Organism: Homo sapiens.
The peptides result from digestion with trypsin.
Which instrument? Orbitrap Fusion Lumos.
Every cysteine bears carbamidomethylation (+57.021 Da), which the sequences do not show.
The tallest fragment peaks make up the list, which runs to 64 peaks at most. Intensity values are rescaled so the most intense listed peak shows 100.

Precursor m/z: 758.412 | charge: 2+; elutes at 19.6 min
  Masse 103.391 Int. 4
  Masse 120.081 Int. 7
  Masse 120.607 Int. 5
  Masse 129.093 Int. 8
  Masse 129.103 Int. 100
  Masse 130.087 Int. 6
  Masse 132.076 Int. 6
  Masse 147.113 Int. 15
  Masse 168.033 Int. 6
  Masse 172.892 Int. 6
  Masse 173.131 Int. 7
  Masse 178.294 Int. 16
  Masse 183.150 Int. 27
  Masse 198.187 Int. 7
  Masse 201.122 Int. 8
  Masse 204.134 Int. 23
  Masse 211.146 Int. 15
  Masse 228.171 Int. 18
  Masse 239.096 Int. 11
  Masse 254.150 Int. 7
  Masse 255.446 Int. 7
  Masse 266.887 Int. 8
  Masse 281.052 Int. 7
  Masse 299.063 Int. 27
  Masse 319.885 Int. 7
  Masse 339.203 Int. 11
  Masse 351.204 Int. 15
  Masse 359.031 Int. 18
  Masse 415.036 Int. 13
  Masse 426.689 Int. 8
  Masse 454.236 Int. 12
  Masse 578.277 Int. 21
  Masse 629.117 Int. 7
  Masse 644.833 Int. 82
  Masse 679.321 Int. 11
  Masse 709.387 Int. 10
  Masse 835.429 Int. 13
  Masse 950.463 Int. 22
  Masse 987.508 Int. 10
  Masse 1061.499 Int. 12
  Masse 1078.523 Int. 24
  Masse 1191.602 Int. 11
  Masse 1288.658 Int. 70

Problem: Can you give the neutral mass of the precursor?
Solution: First m/z − 1.00728, then × 2: 1514.809 Da.

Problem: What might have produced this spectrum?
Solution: VKPLQDQNELFGK
Confidence: secure

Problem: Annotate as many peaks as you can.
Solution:
m/z 147.113: y(1)
m/z 204.134: y(2)
m/z 351.204: y(3)
m/z 835.429: y(7)
m/z 950.463: y(8)
m/z 1078.523: y(9)
m/z 1191.602: y(10)
m/z 1288.658: y(11)
m/z 644.833: y(11)^2
m/z 228.171: b(2)
m/z 129.103: y(1)-18
m/z 130.087: y(1)-17
m/z 1061.499: y(9)-17
m/z 211.146: b(2)-17
m/z 339.203: internal-PLQ
m/z 120.081: F immonium

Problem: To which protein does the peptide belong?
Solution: Splicing factor 3A subunit 3 (SF3A3, Q12874), residues 200 to 212.

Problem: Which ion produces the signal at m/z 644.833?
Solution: m/z 644.833 is y(11)^2: the last 11 residues (PLQDQNELFGK), charge 2+.

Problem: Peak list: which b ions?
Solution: b2.